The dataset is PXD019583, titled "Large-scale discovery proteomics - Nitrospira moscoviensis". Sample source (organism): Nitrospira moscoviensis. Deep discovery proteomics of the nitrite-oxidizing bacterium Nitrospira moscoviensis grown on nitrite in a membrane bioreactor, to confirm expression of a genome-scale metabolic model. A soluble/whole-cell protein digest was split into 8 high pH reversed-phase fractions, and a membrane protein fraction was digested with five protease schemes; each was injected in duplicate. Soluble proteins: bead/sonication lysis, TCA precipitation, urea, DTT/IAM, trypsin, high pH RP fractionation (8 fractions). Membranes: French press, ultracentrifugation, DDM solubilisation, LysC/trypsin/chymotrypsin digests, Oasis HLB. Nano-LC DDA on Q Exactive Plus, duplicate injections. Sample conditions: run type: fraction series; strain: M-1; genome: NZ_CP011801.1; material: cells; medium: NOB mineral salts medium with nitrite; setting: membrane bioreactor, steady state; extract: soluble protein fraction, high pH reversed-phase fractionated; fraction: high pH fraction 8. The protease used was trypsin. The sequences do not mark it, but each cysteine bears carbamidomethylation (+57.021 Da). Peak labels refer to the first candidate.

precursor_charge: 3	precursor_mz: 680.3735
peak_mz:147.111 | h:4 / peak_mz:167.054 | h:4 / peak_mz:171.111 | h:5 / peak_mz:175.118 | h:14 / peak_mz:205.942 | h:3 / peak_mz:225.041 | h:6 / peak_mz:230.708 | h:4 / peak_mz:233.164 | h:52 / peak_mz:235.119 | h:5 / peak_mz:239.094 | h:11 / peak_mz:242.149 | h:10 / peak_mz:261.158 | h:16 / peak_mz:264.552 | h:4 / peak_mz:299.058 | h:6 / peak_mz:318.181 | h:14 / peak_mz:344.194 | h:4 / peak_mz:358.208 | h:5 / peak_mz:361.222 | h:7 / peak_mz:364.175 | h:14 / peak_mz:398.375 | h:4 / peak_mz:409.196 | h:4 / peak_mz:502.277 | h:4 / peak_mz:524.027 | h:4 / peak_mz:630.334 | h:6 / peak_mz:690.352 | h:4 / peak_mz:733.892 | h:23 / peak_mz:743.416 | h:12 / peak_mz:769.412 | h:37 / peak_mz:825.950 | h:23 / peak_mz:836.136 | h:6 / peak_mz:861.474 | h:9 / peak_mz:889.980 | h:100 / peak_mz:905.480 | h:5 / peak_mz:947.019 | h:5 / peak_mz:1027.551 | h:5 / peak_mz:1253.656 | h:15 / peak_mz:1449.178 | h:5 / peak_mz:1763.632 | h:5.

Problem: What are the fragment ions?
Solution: 175.118: y1 +R, 502.277: y4 +QQA, 630.334: y5 +Q, 743.416: y6 +L, 1027.551: y9 +NAV, 1253.656: y11 +PE, 733.892: y13²⁺ +GR, 769.412: y14²⁺ +A, 825.950: y15²⁺ +L, 861.474: y16²⁺ +A, 889.980: y17²⁺ +G, 261.158: b2 +FL, 318.181: b3 +G, 233.164: a2, 171.111: int LG, 242.149: int LQ

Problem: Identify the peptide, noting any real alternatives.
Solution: FLGALAGRPENAVLQQQAR, probability 99%